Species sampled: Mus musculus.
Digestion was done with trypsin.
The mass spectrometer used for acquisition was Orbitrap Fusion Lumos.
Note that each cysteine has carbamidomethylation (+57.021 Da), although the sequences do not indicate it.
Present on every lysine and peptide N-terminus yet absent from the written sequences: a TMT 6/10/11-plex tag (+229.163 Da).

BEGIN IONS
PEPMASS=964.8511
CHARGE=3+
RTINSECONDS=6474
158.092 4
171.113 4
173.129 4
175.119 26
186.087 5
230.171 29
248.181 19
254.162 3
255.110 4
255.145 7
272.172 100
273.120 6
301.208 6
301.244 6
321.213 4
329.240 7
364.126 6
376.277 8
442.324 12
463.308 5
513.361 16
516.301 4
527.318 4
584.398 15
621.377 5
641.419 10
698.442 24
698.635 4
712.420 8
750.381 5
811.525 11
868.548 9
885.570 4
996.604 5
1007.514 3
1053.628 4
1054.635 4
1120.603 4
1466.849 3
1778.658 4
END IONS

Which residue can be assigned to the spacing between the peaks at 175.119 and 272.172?
Difference 97.053, in line with proline (P) (residue mass 97.053).

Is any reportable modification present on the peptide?
No, there is none to report.

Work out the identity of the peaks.
175.12: y1, 272.17: y2, 750.38: y6, 1007.51: y9, 1120.60: y10, 329.24: b1, 442.32: b2, 513.36: b3, 584.40: b4, 641.42: b5, 698.44: b6, 811.53: b7, 868.55: b8, 996.60: b9, 1053.63: b10, 158.09: y1-NH3, 254.16: y2-H2O, 255.15: y2-NH3, 301.24: a1, 171.11: internal-GL, 186.09: internal-GQ, 255.11: internal-QGS-H2O, 273.12: internal-QGS, 230.17: whole tag, 1054.64: b10 M+1

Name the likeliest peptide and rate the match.
- VLAAGGLGQGSSSGQSSVLSGISLYDPR [high]

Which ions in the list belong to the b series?
b1, b2, b3, b4, b5, b6, b7, b8, b9 and b10.

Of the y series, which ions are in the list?
y1, y2, y6, y9 and y10.

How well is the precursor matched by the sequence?
Calculated m/z 964.8470 implies an error of +4.3 ppm.

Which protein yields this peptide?
Zinc finger CCCH domain-containing protein 4 (Zc3h4, Q6ZPZ3), residues 1126 to 1153.